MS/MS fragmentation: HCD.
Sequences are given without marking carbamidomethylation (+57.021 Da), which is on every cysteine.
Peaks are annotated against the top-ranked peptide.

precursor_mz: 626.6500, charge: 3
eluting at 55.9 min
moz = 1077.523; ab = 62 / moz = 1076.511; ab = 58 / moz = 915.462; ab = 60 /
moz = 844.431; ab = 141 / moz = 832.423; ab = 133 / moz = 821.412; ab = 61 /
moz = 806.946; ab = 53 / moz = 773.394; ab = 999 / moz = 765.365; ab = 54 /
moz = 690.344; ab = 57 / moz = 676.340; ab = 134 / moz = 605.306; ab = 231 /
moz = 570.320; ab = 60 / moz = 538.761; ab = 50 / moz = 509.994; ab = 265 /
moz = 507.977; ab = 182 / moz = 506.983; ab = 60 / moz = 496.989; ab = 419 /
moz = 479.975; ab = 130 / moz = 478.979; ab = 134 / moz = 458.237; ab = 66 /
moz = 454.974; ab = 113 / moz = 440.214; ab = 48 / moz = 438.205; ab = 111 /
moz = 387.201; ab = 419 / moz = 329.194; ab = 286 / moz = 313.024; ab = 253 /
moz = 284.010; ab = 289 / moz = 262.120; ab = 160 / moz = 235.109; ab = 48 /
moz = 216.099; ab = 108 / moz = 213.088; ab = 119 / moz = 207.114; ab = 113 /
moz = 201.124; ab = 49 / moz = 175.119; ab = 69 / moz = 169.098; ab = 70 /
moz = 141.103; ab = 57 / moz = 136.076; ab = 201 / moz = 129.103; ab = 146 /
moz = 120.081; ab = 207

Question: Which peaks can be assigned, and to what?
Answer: y1 = 175.12, y3 = 329.19, y4 = 458.24, y5 = 605.31, y6 = 676.34, y7 = 773.39, y7++ = 387.20, y8 = 844.43, y9 = 915.46, b2 = 262.12, b7 = 832.42, internal AP-CO = 141.10, internal AP = 169.10, internal LS = 201.12, internal SQ = 216.10, imm(F) = 120.08

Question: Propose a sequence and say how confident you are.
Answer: FNLELSQMAAPAFEPGR [0.90]

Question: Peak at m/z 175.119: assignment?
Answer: You are looking at y1 at m/z 175.119, which corresponds to the last residue (R), charge 1+.

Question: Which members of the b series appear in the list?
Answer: b2 and b7.